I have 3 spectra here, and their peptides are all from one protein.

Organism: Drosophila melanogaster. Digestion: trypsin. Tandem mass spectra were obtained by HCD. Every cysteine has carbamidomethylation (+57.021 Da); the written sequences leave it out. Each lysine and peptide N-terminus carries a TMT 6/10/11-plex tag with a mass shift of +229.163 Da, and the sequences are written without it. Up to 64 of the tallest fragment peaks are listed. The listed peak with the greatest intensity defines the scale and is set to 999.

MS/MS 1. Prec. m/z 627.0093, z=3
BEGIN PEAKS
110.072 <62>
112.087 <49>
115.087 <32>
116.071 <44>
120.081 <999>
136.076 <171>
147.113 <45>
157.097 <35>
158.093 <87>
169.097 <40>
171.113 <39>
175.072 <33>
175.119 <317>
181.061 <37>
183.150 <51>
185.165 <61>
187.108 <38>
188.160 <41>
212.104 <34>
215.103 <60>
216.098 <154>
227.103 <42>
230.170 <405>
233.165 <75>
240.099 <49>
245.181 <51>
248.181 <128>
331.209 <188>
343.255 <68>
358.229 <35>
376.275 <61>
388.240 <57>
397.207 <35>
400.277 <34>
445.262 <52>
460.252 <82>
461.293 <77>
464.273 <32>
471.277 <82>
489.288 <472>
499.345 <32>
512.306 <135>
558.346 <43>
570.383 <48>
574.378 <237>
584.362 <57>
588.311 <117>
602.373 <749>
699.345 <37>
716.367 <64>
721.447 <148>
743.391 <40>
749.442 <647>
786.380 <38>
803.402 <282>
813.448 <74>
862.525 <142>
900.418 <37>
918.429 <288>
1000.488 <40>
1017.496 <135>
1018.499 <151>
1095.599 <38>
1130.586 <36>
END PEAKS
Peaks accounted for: 175.119 is y1+, 331.209 is y3+, 460.252 is y4+, 588.311 is y5+, 716.367 is y6+, 803.402 is y7+, 918.429 is y8+, 1017.496 is y9+, 1130.586 is y10+, 388.240 is b2+, 489.288 is b3+, 602.373 is b4+, 749.442 is b5+, 862.525 is b6+, 158.093 is y1-NH3+, 699.345 is y6-NH3+, 786.380 is y7-NH3+, 900.418 is y8-H2O+, 471.277 is b3-H2O+, 584.362 is b4-H2O+, 461.293 is a3+, 574.378 is a4+, 721.447 is a5+, 157.097 is int GV, 187.108 is int VD-CO, 215.103 is int VD, 216.098 is int SQ, 112.087 is imm(R-NH3), 120.081 is imm(F), 230.170 is cleaved tag, 1018.499 is y9+ isotope
Peptide: GTTIFLVDSQQEGVR, 99%

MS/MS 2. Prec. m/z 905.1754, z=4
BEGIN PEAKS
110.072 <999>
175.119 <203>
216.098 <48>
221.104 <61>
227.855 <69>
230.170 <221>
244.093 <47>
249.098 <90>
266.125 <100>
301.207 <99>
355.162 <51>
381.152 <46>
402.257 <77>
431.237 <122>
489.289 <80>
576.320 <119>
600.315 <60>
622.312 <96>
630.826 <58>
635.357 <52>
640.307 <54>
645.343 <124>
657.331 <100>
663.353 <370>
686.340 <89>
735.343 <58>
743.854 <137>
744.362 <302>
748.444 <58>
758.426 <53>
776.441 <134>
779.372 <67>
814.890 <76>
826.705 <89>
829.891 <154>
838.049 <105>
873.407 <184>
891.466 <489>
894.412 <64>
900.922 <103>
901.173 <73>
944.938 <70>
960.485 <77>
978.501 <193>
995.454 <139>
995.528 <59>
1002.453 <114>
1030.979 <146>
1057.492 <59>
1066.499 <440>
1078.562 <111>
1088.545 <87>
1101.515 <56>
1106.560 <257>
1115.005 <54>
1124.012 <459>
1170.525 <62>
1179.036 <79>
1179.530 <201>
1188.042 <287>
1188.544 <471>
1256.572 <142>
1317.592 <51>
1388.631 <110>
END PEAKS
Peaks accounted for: 175.119 is y1+, 431.237 is y3+, 657.331 is y5+, 744.362 is y6+, 873.407 is y7+, 1002.453 is y8+, 1101.515 is y9+, 1188.544 is y10+, 1317.592 is y11+, 1388.631 is y12+, 829.891 is y15++, 894.412 is y16++, 944.938 is y17++, 995.454 is y18++, 1030.979 is y19++, 1066.499 is y20++, 1124.012 is y21++, 1188.042 is y22++, 1256.572 is y23++, 838.049 is y23+++, 301.207 is b1+, 402.257 is b2+, 489.289 is b3+, 576.320 is b4+, 663.353 is b5+, 776.441 is b6+, 891.466 is b7+, 978.501 is b8+, 1106.560 is b9+, 622.312 is b10++, 686.340 is b11++, 743.854 is b12++, 779.372 is b13++, 814.890 is b14++, 640.307 is y5-NH3+, 1057.492 is y20-H2O++, 1115.005 is y21-H2O++, 1179.036 is y22-H2O++, 1179.530 is y22-NH3++, 645.343 is b5-H2O+, 758.426 is b6-H2O+, 960.485 is b8-H2O+, 1088.545 is b9-H2O+, 735.343 is b12-NH3++, 635.357 is a5+, 748.444 is a6+, 1078.562 is a9+, 900.922 is precursor-NH3++++, 216.098 is int SQ, 244.093 is int QD, 266.125 is int QH, 355.162 is int PEQ, 381.152 is int HQD, 110.072 is imm(H), 230.170 is cleaved tag, 901.173 is precursor-NH3++++ isotope
Peptide: ATSSSLDSQHQDAATTEGGRAESVEESPEQQR, 99%

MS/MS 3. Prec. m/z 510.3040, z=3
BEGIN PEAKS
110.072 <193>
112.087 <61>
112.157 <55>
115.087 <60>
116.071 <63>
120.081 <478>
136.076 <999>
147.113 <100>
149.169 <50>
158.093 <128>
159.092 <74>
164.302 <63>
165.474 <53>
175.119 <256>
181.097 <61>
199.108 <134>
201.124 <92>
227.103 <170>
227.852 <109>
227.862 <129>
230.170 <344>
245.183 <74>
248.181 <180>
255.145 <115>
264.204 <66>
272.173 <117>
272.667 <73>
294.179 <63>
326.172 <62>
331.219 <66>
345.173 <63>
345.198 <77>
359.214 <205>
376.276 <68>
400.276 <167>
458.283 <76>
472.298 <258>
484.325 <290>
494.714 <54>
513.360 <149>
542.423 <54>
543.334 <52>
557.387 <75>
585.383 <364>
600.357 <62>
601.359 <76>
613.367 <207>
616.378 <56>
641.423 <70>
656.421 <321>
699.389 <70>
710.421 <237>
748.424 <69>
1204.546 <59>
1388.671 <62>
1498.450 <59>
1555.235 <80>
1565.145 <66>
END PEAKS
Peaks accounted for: 175.119 is y1+, 272.173 is y2+, 484.325 is y4+, 613.367 is y5+, 710.421 is y6+, 359.214 is b1+, 472.298 is b2+, 585.383 is b3+, 656.421 is b4+, 158.093 is y1-NH3+, 255.145 is y2-NH3+, 331.219 is a1+, 557.387 is a3+, 199.108 is int PE-CO, 227.103 is int PE, 326.172 is int PEV, 112.087 is imm(R-NH3), 136.076 is imm(Y), 230.170 is cleaved tag
Peptide: ELLAYPEVIPR, 99%

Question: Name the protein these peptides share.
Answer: Complex I assembly factor Egm, mitochondrial (Egm, Q5U117).

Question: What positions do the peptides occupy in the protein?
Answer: ATSSSLDSQHQDAATTEGGRAESVEESPEQQR (30-61), ELLAYPEVIPR (81-91), GTTIFLVDSQQEGVR (261-275).

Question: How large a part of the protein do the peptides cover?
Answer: Together they cover 58 out of 639 residues (9%).